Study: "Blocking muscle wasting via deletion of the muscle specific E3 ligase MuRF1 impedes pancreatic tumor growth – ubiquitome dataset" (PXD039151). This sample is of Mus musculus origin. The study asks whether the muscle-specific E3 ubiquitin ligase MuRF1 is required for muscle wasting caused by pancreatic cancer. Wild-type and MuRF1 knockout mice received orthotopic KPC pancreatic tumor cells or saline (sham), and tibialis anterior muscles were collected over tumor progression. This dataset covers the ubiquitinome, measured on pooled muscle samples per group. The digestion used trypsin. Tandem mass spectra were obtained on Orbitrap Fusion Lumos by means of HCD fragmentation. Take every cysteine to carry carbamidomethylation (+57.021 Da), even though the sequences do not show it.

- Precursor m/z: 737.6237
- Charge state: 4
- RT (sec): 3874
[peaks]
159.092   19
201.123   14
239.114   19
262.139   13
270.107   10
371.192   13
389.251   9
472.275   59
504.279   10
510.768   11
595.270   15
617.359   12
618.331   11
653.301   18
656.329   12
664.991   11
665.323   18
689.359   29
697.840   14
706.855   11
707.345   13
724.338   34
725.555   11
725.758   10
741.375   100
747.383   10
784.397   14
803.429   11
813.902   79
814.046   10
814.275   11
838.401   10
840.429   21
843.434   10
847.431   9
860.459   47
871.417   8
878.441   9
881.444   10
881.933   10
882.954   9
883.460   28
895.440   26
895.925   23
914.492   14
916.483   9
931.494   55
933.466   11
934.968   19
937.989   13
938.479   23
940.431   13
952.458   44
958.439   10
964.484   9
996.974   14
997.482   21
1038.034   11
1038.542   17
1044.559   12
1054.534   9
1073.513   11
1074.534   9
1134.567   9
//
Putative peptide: VEAHFSLVHYAGTVDYNIAGWLDKNK
Confidence in the match: confident, 99%
Monoisotopic mass: 2946.4664 Da; Backbone bonds with an ion: 16 of 25; Source protein: Myosin-1 (Myh1, Q5SX40); Order not shown by the fragments: V1-L7, V14-D15, K24-K26
Peak assignments: 389.25 [y3] | 504.28 [y4] | 617.36 [y5] | 803.43 [y6] | 860.46 [y7] | 931.49 [y8] | 847.43 [y15^2+] | 882.95 [y16^2+] | 964.48 [y17^2+] | 784.40 [b7] | 883.46 [b8] | 510.77 [b9^2+] | 656.33 [b12^2+] | 706.86 [b13^2+] | 813.90 [b15^2+] | 895.44 [b16^2+] | 952.46 [b17^2+] | 843.43 [y7-17] | 653.30 [b6-18] | 697.84 [b13-18^2+] | 747.38 [b14-18^2+] | 201.12 [a2] | 159.09 [imm(W)]